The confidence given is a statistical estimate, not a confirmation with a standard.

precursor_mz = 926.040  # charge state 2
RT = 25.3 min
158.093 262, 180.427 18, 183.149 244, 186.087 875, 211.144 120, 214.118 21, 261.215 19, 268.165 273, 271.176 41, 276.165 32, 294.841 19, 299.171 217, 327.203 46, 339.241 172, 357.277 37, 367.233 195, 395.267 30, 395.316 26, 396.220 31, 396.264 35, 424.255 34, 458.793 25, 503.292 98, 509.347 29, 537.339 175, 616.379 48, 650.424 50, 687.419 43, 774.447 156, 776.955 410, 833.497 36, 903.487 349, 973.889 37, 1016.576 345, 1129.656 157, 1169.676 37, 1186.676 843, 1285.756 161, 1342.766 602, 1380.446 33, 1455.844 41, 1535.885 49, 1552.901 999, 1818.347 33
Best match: [+57.0215]-GAIPIGVGLIESAINLTR
How sure: favoured, 70%
Competing matches: anything else - outside chance, 30%
Measured neutral mass: 1850.065 Da
Annotated peaks: y2 = 276.165, y4 = 503.292, y5 = 616.379, y6 = 687.419, y7 = 774.447, y8 = 903.487, y9 = 1016.576, y10 = 1129.656, y11 = 1186.676, y12 = 1285.756, y13 = 1342.766, y14 = 1455.844, y15 = 1552.901, y15²⁺ = 776.955, y16²⁺ = 833.497, b2 = 186.087, b3 = 299.171, b4 = 396.220, y15-NH3 = 1535.885, a2 = 158.093, a3 = 271.176, internal IP-CO = 183.149, internal IP = 211.144, internal GVG = 214.118, internal PIG = 268.165, internal IGVG = 327.203, internal PIGV = 367.233, internal AIPI = 395.267, internal PIGVG = 424.255, internal PIGVGL = 537.339

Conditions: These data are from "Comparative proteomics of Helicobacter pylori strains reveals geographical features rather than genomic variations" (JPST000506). Sample conditions: organism: Helicobacter pylori. The digesting enzyme was trypsin.